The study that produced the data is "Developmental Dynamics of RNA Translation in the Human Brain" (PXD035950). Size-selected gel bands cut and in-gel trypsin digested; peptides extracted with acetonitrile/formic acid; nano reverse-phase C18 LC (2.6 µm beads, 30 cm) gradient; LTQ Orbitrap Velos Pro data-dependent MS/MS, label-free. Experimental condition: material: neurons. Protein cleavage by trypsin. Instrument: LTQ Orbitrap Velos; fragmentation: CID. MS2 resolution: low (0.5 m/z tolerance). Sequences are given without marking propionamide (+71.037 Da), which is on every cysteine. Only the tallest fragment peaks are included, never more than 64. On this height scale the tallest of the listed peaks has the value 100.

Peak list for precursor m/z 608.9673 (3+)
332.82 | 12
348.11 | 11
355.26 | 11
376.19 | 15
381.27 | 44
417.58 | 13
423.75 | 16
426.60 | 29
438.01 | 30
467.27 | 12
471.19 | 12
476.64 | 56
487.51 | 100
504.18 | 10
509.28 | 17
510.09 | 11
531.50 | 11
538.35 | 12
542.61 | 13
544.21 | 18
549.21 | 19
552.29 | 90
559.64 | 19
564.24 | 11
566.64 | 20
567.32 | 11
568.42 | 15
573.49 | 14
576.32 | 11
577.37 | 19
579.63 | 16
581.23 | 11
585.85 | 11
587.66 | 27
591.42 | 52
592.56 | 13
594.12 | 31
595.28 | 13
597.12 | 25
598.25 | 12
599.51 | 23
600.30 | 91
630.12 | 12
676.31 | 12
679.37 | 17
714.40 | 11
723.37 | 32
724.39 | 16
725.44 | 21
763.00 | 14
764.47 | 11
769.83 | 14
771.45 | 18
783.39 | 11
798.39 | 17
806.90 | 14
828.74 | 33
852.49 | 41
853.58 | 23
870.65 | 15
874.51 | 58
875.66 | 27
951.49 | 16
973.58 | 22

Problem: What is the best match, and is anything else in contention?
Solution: RPPESPPIVEEW(+31.99)NSR
Reliability: good

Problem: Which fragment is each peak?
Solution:
mz,ion
332.82,b6(2+)
376.19,y3
381.27,b7(2+)
438.01,b8(2+)
476.64,y7(2+)
487.51,b9(2+)
552.29,b10(2+)
567.32,b5
576.32,y4-H2O
581.23,y9(2+)
594.12,y4
595.28,y4+i
630.12,y10(2+)
723.37,y5
724.39,y5+i
725.44,b12(2+)
852.49,y6
853.58,y6+i
874.51,b8
875.66,b8+i
951.49,y7
973.58,b9